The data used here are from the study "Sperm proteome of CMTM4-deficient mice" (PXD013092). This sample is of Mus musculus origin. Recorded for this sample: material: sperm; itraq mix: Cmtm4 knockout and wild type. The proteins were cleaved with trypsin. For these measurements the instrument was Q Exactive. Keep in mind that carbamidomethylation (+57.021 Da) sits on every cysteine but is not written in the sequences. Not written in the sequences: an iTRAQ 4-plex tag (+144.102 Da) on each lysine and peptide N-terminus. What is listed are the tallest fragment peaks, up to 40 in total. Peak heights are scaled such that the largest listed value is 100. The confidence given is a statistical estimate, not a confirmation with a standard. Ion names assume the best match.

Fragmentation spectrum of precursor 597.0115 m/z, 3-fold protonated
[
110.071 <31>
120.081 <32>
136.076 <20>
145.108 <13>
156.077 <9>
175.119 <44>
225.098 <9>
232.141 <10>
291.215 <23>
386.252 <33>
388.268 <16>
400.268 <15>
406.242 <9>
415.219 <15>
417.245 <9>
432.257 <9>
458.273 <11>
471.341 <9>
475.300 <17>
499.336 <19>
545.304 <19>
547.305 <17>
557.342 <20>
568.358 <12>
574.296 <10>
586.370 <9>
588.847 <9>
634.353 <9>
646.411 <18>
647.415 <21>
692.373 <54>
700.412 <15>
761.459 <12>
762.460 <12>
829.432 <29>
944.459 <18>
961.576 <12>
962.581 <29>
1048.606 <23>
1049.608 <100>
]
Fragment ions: whole tag = 145.108; y1 = 291.215; y2 = 406.242; b3 = 458.273; b4 = 557.342; y4 = 634.353
Candidate: AEIVPVTTTVLDDK, 90%
Chemical formula: C74[13C]6H137N17[15N]2O26
Precursor error: +0.1 ppm
Intensity explained: 11%
Backbone bonds with an ion: 5 of 13
Source protein: 3-ketoacyl-CoA thiolase A, peroxisomal (Acaa1a, Q921H8)
Location: 221-234
Species: Mus musculus
Neutral mass: 1788.013 Da
Order not fixed by the main ion series: A1-I3, P5-V10, L11-D12